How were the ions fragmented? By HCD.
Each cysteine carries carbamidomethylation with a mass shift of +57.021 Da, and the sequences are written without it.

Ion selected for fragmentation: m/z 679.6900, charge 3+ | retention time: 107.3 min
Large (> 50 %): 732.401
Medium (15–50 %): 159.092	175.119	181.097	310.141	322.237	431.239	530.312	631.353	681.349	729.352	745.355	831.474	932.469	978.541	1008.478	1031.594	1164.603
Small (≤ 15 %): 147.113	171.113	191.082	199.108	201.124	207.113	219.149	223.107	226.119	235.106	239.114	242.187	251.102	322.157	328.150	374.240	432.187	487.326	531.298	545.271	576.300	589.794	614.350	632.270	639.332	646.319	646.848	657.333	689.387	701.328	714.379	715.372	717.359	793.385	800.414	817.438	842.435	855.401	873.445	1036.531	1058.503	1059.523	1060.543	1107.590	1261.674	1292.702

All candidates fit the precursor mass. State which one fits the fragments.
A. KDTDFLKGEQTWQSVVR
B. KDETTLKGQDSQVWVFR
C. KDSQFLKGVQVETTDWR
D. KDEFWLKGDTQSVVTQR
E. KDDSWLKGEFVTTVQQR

(E)

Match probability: 99%
Peaks accounted for: 175.119: y1 +R; 431.239: y3 +QQ; 530.312: y4 +V; 631.353: y5 +T; 732.401: y6 +T; 831.474: y7 +V; 978.541: y8 +F; 1107.590: y9 +E; 1164.603: y10 +G; 1292.702: y11 +K; 646.848: y11^2; 632.270: b5; 745.355: b6 +L; 873.445: b7 +K; 1059.523: b9 +GE; 715.372: y6-NH3; 226.119: b2-H2O; 717.359: a6; 201.124: int. VT; 242.187: int. LK; 159.092: Imm-W